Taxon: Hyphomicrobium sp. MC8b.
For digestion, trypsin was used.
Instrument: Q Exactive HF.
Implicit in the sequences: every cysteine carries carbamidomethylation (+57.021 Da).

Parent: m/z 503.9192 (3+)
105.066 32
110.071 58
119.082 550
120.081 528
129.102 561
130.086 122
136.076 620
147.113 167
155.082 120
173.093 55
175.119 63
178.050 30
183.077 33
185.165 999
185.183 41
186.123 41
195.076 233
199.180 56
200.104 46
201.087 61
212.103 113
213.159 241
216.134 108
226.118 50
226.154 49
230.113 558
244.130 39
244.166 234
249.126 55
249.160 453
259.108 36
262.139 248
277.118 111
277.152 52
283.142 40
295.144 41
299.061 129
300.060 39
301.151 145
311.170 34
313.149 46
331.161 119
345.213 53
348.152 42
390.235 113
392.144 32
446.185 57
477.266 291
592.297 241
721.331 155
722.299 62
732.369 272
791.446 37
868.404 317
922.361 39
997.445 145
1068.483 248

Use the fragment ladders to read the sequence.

Precursor m/z = 503.9192, charge = 3+, neutral mass = 1508.736 Da.

y series (read from the C-terminus; start 19.018, water plus a proton):
y1 147.113: +128.095 = K
y2 262.139: +115.026 = D
y3 390.235: +128.096 = K
y4 477.266: +87.031 = S
y5 592.297: +115.031 = D
y6 721.331: +129.034 = E
y7 868.404: +147.073 = F
y8 997.445: +129.041 = E
y9 1068.483: +71.038 = A
What is left from the last y ion to MH+: 441.26 = a stretch of undetermined residues

These singly charged ions give only part of the sequence: [441.26]AEFEDSKDK.

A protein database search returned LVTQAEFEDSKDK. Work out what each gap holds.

Gap 441.26 -> LVTQ (441.259)
Whole peptide: calculated 1508.736 Da, measured 1508.736.

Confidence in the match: 99%
Peak identities: 120.081 is F immonium, 129.102 is y1-H2O, 130.086 is y1-NH3, 147.113 is y1, 173.093 is internal AE-CO, 183.077 is internal AE-H2O, 185.165 is a2, 200.104 is internal QA, 201.087 is internal AE, 212.103 is internal TQ-H2O, 213.159 is b2, 216.134 is internal SK, 230.113 is internal TQ, 244.130 is y2-H2O, 259.108 is internal EF-H2O, 262.139 is y2, 277.118 is internal EF, 283.142 is internal TQA-H2O, 301.151 is internal TQA, 313.149 is internal DSK-H2O, 331.161 is internal DSK, 390.235 is y3, 392.144 is internal FED, 446.185 is internal DSKD, 477.266 is y4, 592.297 is y5, 721.331 is y6, 868.404 is y7, 997.445 is y8, 1068.483 is y9